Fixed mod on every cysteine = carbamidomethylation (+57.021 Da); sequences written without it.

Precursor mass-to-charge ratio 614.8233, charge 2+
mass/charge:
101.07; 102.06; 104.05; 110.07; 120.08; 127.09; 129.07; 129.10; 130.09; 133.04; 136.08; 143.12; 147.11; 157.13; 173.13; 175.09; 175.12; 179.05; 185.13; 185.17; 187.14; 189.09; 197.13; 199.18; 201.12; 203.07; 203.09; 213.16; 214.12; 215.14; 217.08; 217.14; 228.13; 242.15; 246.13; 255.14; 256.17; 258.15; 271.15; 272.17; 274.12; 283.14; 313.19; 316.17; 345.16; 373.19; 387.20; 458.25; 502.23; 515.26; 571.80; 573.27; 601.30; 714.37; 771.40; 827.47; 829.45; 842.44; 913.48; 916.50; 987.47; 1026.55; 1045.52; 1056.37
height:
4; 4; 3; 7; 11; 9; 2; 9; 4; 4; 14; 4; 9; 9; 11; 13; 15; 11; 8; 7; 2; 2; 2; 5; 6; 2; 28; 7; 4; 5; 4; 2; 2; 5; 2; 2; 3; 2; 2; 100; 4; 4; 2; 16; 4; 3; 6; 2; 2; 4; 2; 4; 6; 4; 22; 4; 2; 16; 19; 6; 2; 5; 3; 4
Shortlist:
#1 AMIAAGLVDDPR (0.99)
Modified residues: none | Formula: C52H89N15O17S | Theoretical neutral mass: 1227.6282 Da | Precursor error: +3.2 ppm | Bond coverage: 10 of 11 | Stretches of unproven order: A1-M2
Marked peaks: {"175.12": "y_1", "272.17": "y_2", "502.23": "y_4", "601.30": "y_5", "714.37": "y_6", "771.40": "y_7", "913.48": "y_9", "1026.55": "y_10", "203.09": "b_2", "316.17": "b_3", "387.20": "b_4", "458.25": "b_5", "515.26": "b_6", "842.44": "b_9", "255.14": "y_2-NH3", "175.09": "a_2", "101.07": "int. AG-CO", "129.07": "int. AG", "157.13": "int. IA-CO", "185.13": "int. IA", "185.17": "int. LV-CO", "213.16": "int. LV", "242.15": "int. AGL", "256.17": "int. IAA", "313.19": "int. IAAG", "104.05": "imm(M)"}

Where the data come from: Material from Homo sapiens was analysed. Conditions of this sample: material: colorectal tissue, microdissected cells (FFPE); clinical group: normal mucosa. Method used for fragmentation: HCD.